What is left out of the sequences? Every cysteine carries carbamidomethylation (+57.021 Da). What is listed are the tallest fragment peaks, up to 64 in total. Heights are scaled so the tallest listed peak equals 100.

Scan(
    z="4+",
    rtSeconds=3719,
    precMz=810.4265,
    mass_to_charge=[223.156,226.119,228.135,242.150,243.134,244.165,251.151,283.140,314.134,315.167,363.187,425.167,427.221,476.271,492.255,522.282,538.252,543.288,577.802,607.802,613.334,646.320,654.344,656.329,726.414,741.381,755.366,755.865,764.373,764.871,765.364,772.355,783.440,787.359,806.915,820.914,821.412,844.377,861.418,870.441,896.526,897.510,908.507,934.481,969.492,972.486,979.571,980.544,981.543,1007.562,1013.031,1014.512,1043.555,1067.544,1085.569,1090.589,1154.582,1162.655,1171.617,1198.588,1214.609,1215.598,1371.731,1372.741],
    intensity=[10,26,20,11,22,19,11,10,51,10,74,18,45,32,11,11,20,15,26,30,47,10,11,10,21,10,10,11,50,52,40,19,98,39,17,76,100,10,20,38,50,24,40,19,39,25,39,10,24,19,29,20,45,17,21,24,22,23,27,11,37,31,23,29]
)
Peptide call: SLDKNNDGKIEPSEIVQSLQM[Oxidation]LGLHISEK, probability 99%
Molecular formula: C138H232N38O49S
Share of listed intensity explained: 74%
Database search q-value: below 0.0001
From protein: Mitochondrial adenyl nucleotide antiporter SLC25A24 (Slc25a24, Q8BMD8)
Organism: Mus musculus
Measured neutral mass: 3237.677 Da
Annotated peaks:
223.156 → LH-28 internal
228.135 → VQ internal
242.150 → LQ internal
243.134 → IE internal
251.151 → LH internal
314.134 → EPS internal
315.167 → VQS internal
363.187 → y3
427.221 → b4-17
476.271 → y4
522.282 → y9^2+
543.288 → b10^2+
577.802 → y10-17^2+
607.802 → b11^2+
613.334 → y5
654.344 → PSEIVQ internal
656.329 → b12^2+
726.414 → y6
741.381 → y13-18^2+
755.366 → b14-18^2+
755.865 → b14-17^2+
764.373 → b14^2+
764.871 → b14^2+ 13C
783.440 → y7
787.359 → b7
820.914 → b15^2+
821.412 → b15^2+ 13C
844.377 → b8
870.441 → b16^2+
896.526 → y8
934.481 → b17^2+
969.492 → b18-17^2+
972.486 → b9
1013.031 → y18^2+
1043.555 → y9
1067.544 → b10-18
1085.569 → b10
1154.582 → y10-17
1171.617 → y10
1214.609 → b11
1371.731 → y12
1372.741 → y12 13C

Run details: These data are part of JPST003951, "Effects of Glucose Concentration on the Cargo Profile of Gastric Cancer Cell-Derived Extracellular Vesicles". Material from Mus musculus was analysed. Recorded for this sample: strain: GAN-KP gastric cancer cells; material: extracellular vesicles from conditioned medium. Proteolytic enzyme: trypsin. Spectra were acquired on Q Exactive.